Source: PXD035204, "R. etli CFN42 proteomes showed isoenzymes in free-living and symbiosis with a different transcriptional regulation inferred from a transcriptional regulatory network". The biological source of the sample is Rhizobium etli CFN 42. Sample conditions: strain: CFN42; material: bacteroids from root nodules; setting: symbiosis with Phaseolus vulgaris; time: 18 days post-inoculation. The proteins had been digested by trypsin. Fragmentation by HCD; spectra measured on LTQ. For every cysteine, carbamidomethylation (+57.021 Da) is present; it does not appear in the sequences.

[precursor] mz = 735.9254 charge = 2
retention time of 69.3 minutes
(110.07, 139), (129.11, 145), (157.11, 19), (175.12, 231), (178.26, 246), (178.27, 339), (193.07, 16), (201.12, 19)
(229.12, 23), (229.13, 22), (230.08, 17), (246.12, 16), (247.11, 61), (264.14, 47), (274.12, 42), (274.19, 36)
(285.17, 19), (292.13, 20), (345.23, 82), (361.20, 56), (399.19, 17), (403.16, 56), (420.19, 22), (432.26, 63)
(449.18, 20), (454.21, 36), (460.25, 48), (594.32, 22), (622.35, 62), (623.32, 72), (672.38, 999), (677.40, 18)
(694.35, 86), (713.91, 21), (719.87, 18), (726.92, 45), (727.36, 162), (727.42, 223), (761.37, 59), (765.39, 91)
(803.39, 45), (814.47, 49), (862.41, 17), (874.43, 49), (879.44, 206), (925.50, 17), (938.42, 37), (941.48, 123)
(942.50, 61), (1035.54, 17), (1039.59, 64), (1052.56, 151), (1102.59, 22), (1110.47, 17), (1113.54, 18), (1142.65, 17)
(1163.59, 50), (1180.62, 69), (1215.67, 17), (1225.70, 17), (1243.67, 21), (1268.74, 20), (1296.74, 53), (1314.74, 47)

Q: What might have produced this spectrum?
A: RVIAQQLTESVAR
Estimated confidence: confident, 99%

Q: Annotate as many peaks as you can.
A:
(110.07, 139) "unknown", (129.11, 145) "unknown", (157.11, 19) "y1-H2O", (175.12, 231) "y1", (178.26, 246) "unknown", (178.27, 339) "unknown", (193.07, 16) "unknown", (201.12, 19) "unknown"
(229.12, 23) "unknown", (229.13, 22) "y2-NH3", (230.08, 17) "unknown", (246.12, 16) "unknown", (247.11, 61) "unknown", (264.14, 47) "unknown", (274.12, 42) "unknown", (274.19, 36) "unknown"
(285.17, 19) "unknown", (292.13, 20) "unknown", (345.23, 82) "y3", (361.20, 56) "unknown", (399.19, 17) "unknown", (403.16, 56) "unknown", (420.19, 22) "unknown", (432.26, 63) "y4"
(449.18, 20) "unknown", (454.21, 36) "unknown", (460.25, 48) "unknown", (594.32, 22) "unknown", (622.35, 62) "unknown", (623.32, 72) "unknown", (672.38, 999) "unknown", (677.40, 18) "unknown"
(694.35, 86) "unknown", (713.91, 21) "unknown", (719.87, 18) "unknown", (726.92, 45) "precursor-H2O 2+", (727.36, 162) "unknown", (727.42, 223) "precursor-NH3 2+", (761.37, 59) "unknown", (765.39, 91) "unknown"
(803.39, 45) "unknown", (814.47, 49) "unknown", (862.41, 17) "unknown", (874.43, 49) "unknown", (879.44, 206) "unknown", (925.50, 17) "unknown", (938.42, 37) "unknown", (941.48, 123) "unknown"
(942.50, 61) "unknown", (1035.54, 17) "unknown", (1039.59, 64) "b9", (1052.56, 151) "unknown", (1102.59, 22) "y10", (1110.47, 17) "unknown", (1113.54, 18) "unknown", (1142.65, 17) "unknown"
(1163.59, 50) "unknown", (1180.62, 69) "unknown", (1215.67, 17) "y11", (1225.70, 17) "b11", (1243.67, 21) "unknown", (1268.74, 20) "a12", (1296.74, 53) "b12", (1314.74, 47) "y12"

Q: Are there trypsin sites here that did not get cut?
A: It contains 1, located after R1.

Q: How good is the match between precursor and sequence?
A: theoretical_mz=735.9230; error=+3.3 ppm.